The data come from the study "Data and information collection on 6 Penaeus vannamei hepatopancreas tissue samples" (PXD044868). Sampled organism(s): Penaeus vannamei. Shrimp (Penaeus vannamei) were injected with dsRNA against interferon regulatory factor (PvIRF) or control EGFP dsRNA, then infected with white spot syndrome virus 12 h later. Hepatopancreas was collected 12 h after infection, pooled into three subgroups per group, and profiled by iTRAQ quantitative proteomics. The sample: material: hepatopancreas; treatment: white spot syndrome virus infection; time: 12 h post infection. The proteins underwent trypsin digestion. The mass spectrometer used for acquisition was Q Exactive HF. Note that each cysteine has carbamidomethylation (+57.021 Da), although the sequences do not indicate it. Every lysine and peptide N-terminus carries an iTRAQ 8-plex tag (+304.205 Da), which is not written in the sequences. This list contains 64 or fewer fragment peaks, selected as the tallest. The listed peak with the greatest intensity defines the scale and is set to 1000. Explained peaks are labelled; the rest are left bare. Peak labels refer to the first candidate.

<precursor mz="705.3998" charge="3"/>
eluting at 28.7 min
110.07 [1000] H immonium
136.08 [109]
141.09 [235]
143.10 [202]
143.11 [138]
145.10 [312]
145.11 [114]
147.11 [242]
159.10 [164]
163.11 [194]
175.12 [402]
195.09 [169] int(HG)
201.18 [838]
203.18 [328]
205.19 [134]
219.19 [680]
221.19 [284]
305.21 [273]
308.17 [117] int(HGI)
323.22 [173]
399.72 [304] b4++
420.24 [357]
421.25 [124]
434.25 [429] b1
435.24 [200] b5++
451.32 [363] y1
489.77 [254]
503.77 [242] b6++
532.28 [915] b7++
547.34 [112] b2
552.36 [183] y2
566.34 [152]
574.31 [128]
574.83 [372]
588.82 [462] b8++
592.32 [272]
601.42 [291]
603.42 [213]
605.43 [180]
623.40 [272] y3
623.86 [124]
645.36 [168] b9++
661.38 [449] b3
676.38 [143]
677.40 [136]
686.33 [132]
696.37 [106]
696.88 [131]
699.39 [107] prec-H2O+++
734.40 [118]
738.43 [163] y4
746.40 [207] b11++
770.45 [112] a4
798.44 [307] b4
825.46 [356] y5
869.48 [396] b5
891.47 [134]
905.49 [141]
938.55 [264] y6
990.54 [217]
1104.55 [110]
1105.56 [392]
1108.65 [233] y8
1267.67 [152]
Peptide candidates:
  EINHAHGILSDATK | firm, 99%
Elemental formula: C78[13C]14H152N26[15N]2O28
Calculated monoisotopic mass: 2113.1741 Da
Precursor mass error: +1.6 ppm
Explained intensity: 45%
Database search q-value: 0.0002
Taxon: Penaeus vannamei
Measured neutral mass: 2113.178 Da